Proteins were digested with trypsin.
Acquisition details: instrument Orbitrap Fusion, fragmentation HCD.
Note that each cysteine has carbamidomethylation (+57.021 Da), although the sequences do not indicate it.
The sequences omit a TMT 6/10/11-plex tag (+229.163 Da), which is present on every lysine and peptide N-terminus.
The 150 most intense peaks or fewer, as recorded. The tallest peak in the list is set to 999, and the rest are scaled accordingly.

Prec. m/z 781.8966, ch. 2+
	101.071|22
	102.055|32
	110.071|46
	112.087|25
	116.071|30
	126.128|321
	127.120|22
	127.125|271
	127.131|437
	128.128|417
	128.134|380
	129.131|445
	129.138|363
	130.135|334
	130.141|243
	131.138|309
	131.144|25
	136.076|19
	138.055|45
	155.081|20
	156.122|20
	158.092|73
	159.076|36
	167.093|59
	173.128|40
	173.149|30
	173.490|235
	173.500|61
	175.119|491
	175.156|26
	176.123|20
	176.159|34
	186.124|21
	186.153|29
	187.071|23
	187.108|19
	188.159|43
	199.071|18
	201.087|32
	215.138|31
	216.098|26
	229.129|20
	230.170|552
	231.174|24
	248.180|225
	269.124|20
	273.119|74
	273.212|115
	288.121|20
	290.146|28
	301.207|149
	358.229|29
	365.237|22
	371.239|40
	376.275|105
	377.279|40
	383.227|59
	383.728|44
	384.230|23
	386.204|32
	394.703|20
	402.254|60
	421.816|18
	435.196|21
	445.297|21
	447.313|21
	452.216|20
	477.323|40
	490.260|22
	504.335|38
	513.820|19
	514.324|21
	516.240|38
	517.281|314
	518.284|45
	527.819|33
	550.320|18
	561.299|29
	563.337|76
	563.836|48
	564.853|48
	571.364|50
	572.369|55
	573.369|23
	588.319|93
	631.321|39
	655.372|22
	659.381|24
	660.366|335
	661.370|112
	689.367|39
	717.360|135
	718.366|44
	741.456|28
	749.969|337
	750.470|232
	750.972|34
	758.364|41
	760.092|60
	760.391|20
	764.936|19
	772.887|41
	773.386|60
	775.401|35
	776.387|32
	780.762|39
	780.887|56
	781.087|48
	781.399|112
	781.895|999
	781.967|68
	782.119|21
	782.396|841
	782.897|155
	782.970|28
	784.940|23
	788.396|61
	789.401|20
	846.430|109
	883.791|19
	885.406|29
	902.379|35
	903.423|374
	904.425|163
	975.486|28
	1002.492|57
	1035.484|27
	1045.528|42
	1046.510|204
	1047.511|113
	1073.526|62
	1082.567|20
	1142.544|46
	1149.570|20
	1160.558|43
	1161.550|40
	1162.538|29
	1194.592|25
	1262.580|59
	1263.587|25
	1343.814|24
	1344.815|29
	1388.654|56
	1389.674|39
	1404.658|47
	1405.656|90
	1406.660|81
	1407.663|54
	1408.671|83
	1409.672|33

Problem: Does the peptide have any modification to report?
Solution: Yes, the peptide bears deamidation on N12.

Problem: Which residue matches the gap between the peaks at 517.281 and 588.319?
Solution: The interval measures 71.038 and matches alanine (A), residue mass 71.037.

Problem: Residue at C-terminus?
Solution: R (arginine).

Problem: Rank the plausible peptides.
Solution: ATDAEADVASLN[Deamidated]R - almost certain, 99%

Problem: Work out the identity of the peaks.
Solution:
- immonium E, 102.055
- immonium R-NH3, 112.087
- reporter ion, 126.128
- reporter ion, 127.120
- reporter ion, 127.125
- reporter ion, 127.131
- reporter ion, 128.128
- reporter ion, 128.134
- reporter ion, 129.131
- reporter ion, 129.138
- reporter ion, 130.135
- reporter ion, 130.141
- reporter ion, 131.138
- reporter ion, 131.144
- y1-NH3, 158.092
- internal AS, 159.076
- y1, 175.119
- y1 M+1, 176.123
- internal DA, 187.071
- internal AE, 201.087
- intact tag, 230.170
- intact tag M+1, 231.174
- y2-NH3, 273.119
- a1, 273.212
- internal TDA, 288.121
- y2, 290.146
- b1, 301.207
- y3-NH3, 386.204
- b2, 402.254
- y4, 490.260
- b3, 517.281
- b3 M+1, 518.284
- y5, 561.299
- b4, 588.319
- y6, 660.366
- y6 M+1, 661.370
- a5, 689.367
- b5, 717.360
- b5 M+1, 718.366
- y7-NH3, 758.364
- precursor-H2O^2, 772.887
- precursor-NH3^2, 773.386
- y7, 775.401
- precursor^2, 781.895
- precursor^2 M+1, 782.396
- precursor^2 M+2, 782.897
- b6, 788.396
- b6 M+1, 789.401
- y8, 846.430
- b7-H2O, 885.406
- b7, 903.423
- b7 M+1, 904.425
- b8, 1002.492
- a9, 1045.528
- y10, 1046.510
- y10 M+1, 1047.511
- b9, 1073.526
- b10-H2O, 1142.544
- b10, 1160.558
- y12, 1262.580
- y12 M+1, 1263.587

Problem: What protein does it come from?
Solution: Tropomyosin alpha-1 chain (TPM1, P42639), residues 78 to 90; it is shared, with other genes numbering 8.

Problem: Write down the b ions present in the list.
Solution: b1, b2, b3, b4, b5, b6, b7, b8, b9 and b10.